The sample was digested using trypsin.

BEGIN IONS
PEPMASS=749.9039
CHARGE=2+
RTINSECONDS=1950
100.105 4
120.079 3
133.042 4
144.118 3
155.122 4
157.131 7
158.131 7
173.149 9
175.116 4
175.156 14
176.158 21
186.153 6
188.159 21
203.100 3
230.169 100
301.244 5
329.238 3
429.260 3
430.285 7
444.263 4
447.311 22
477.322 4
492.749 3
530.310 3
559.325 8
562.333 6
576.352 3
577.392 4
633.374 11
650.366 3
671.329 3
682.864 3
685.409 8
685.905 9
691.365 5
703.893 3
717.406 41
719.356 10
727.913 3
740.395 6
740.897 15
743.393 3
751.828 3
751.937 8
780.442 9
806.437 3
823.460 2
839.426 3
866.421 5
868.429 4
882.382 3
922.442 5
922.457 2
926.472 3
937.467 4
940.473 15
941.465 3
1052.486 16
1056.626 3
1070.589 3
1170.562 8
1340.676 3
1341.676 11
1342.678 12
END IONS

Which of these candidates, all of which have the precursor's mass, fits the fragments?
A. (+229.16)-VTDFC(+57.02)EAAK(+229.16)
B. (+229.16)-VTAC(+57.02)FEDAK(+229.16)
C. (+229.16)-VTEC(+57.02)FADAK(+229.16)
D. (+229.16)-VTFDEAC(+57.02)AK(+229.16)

Choose C, (+229.16)-VTEC(+57.02)FADAK(+229.16).

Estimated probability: 99%
Fragment assignments: 230.17 = whole tag, 447.31 = y_2, 1052.49 = b_7, 940.47 = y_6, 740.90 = precursor-H2O^2, 633.37 = y_4, 719.36 = b_4, 780.44 = y_5, 559.33 = b_3, 1170.56 = y_8, 430.29 = b_2, 562.33 = y_3, 301.24 = a_1, 866.42 = b_5, 691.37 = a_4, 937.47 = b_6, 133.04 = immonium C(cam), 329.24 = b_1, 120.08 = immonium F, 922.46 = y_6-H2O